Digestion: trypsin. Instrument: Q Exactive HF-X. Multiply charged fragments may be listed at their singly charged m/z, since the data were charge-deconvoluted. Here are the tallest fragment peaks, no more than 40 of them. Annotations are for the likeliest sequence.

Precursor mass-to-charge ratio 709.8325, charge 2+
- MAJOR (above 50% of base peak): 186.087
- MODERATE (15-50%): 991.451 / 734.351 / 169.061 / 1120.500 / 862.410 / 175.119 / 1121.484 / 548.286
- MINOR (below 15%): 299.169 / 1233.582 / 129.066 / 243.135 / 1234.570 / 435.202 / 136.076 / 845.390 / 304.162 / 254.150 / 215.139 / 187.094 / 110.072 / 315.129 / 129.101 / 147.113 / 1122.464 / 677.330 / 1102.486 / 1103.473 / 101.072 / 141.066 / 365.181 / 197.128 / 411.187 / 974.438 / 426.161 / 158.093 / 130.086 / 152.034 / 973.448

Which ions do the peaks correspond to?
101.07,imm. Q
158.09,a2
169.06,b2-NH3
175.12,y1
186.09,b2
215.14,IE-CO internal
243.14,IE internal
299.17,b3
304.16,y2
315.13,EQG internal
411.19,b4-NH3
435.20,y3
548.29,y4
677.33,y5
734.35,y6
845.39,y7-NH3
862.41,y7
973.45,y8-H2O
991.45,y8
1102.49,y9-H2O
1103.47,y9-NH3
1120.50,y9
1233.58,y10

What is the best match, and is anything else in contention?
GQIEEQGELMER (secure, 99%)

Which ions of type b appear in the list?
b2 and b3.

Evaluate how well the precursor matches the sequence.
m/z calculated: 709.8326. Resulting error: -0.2 ppm.

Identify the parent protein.
Pre-mRNA-processing factor 6 (Prpf6, A1A5S1), residues 716 to 727 (other genes whose proteins hold it: 1).